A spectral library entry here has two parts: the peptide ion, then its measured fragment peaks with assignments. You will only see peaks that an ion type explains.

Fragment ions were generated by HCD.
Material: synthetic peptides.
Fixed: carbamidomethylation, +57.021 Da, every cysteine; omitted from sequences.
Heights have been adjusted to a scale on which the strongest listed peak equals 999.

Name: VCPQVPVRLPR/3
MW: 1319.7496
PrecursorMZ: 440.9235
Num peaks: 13
226.119 18 internal-PQ
232.111 36 a2
260.106 71 b2
325.187 11 internal-PQV
354.557 58 y9+++
369.243 13 y6++
407.901 30 y10+++
418.777 13 y7++
482.806 23 y8++
522.820 19 y9-NH3++
531.333 999 y9++
611.348 65 y10++
720.451 12 y6-NH3
Match confidence: 99%